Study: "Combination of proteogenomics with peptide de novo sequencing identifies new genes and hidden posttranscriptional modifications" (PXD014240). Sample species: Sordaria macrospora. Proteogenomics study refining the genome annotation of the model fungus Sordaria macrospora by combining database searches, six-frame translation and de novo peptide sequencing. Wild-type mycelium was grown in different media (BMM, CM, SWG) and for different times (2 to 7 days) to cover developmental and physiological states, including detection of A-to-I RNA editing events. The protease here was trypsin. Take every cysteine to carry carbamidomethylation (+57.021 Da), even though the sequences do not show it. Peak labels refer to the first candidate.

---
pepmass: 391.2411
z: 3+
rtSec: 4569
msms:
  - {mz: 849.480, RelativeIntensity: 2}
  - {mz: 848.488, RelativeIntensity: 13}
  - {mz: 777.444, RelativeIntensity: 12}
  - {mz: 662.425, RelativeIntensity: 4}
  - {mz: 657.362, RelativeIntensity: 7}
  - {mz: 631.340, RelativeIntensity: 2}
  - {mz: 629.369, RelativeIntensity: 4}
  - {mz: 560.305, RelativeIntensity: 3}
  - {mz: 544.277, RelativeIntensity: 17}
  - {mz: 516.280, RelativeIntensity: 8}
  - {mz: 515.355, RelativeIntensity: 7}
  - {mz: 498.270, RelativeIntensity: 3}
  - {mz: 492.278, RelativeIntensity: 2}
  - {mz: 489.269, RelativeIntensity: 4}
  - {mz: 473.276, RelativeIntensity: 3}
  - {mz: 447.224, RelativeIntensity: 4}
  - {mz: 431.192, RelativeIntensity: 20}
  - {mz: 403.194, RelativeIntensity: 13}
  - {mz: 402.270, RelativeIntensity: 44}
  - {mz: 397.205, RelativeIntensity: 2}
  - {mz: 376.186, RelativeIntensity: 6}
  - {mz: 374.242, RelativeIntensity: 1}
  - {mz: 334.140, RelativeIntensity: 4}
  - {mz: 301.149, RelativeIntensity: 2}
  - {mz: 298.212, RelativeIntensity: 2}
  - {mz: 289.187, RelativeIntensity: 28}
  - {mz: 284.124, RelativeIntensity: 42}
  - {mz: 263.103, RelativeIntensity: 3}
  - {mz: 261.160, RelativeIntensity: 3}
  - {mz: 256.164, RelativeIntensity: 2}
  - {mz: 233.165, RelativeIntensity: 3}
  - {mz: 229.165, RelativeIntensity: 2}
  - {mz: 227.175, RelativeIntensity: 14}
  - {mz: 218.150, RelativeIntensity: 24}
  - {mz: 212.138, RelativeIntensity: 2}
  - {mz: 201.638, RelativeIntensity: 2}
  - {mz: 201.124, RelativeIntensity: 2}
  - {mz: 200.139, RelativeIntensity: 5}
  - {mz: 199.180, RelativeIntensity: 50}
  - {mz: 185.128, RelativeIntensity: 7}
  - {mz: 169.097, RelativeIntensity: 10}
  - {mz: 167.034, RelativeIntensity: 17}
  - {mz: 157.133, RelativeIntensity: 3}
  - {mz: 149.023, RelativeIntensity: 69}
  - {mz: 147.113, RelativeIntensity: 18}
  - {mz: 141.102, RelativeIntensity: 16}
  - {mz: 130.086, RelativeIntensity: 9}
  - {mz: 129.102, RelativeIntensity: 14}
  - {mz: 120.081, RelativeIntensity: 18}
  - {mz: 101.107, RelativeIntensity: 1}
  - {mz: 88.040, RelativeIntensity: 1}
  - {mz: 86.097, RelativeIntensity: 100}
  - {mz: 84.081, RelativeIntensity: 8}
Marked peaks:
- y1, 147.113
- y2, 218.150
- y3, 289.187
- y4, 402.270
- y4²⁺, 201.638
- y5, 515.355
- y6, 662.425
- y7, 777.444
- y8, 848.488
- y9²⁺, 473.276
- b2, 227.175
- b6, 657.362
- y1-H2O, 129.102
- y1-NH3, 130.086
- y2-H2O, 200.139
- y2-NH3, 201.124
- b5-H2O, 492.278
- a2, 199.180
- a6, 629.369
- internal PA-CO, 141.102
- internal LA-CO, 157.133
- internal PA, 169.097
- internal LA, 185.128
- internal FI-CO, 233.165
- internal LAA, 256.164
- internal FI, 261.160
- internal DF, 263.103
- internal PAD, 284.124
- internal ILA, 298.212
- internal ADF, 334.140
- internal FIL, 374.242
- internal DFI, 376.186
- internal IPAD, 397.205
- internal PADF, 431.192
- internal ADFI, 447.224
- internal DFIL, 489.269
- internal PADFI, 544.277
- imm(K-NH3), 84.081
- imm(L/I), 86.097
- imm(D), 88.040
- imm(K), 101.107
- imm(F), 120.081
Peptide: LIPADFILAAK [very strong]
PTMs: none
Formula: C57H94N12O14
Error: +0.2 ppm
Share of listed intensity explained: 81%
Backbone bonds with an ion: 9 of 10
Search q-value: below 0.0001
Species: Sordaria macrospora
Stretches of unproven order: none